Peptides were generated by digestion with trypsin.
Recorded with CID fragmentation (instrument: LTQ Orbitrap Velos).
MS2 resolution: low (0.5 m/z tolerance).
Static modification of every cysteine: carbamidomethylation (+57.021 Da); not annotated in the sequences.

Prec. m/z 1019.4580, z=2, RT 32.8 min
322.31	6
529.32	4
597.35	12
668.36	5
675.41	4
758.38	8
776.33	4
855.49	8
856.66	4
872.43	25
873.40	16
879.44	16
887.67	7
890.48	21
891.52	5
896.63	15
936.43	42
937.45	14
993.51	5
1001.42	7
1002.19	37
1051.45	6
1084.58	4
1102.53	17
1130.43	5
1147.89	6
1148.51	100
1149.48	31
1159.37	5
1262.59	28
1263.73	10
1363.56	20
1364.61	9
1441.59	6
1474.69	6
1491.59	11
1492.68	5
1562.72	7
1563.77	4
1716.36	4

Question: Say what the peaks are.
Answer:
322.31: y2
597.35: y4
668.36: y5
879.44: y7
936.43: y8
1051.45: y9
1148.51: y10
1262.59: y11
1363.56: y12
1491.59: y13
1562.72: y14
896.63: y17++
675.41: b7
776.33: b8
890.48: b9
1102.53: b11
1441.59: b15
1130.43: y10-H2O
1474.69: y13-NH3
529.32: b6-H2O
758.38: b8-H2O
872.43: b9-H2O
1084.58: b11-H2O
891.52: b9 isotope
937.45: y8 isotope
1149.48: y10 isotope
1263.73: y11 isotope
1364.61: y12 isotope
1492.68: y13 isotope
1563.77: y14 isotope

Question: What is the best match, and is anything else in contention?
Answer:
- VFGTAAQTNPDGPNACDFR: 99%

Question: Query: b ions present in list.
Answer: b7, b8, b9, b11 and b15.

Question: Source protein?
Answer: beta-glucosidase (BN1708_005852, A0A0G4MEI7), residues 433 to 451 (shared; other genes: 5).

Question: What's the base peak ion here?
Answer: The signal at m/z 1148.51 is annotated y10: the last 10 residues (PDGPNACDFR), charge 1+.